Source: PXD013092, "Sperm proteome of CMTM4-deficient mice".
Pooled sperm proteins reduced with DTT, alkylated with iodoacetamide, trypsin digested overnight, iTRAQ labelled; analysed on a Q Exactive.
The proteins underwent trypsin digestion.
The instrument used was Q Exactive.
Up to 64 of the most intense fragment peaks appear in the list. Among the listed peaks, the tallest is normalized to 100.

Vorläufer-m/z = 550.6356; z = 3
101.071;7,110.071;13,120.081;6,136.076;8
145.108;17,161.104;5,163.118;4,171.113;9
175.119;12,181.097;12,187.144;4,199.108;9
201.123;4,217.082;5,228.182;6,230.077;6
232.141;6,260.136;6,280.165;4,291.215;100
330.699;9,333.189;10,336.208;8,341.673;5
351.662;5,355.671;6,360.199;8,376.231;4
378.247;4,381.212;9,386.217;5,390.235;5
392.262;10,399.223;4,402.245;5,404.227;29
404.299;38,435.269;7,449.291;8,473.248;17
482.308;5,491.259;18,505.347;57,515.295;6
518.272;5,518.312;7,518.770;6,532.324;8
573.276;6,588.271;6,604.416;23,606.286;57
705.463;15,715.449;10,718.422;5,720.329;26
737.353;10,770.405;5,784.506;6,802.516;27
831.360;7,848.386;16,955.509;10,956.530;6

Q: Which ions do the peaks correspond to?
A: 291.22 is y1 +K[iTRAQ4plex], 404.30 is y2 +I, 505.35 is y3 +T, 604.42 is y4 +V, 705.46 is y5 +T, 802.52 is y6 +P, 232.14 is b1 +[iTRAQ4plex]-S, 333.19 is b2 +T, 404.23 is b3 +A, 491.26 is b4 +S, 606.29 is b5 +D, 720.33 is b6 +N, 848.39 is b7 +Q, 784.51 is y6-18, 386.22 is b3-18, 473.25 is b4-18, 588.27 is b5-18, 831.36 is b7-17, 376.23 is a3, 171.11 is int PT-28, 181.10 is int PT-18, 199.11 is int PT, 201.12 is int TV, 230.08 is int DN, 399.22 is int PTVT, 101.07 is immonium Q, 145.11 is cleaved tag

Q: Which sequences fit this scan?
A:
- [iTRAQ4plex]-STASDNQPTVTIK[iTRAQ4plex], 99%

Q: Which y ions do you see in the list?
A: y1, y2, y3, y4, y5 and y6.

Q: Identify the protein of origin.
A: Endoplasmic reticulum chaperone BiP (Hspa5, P20029), residues 453 to 465.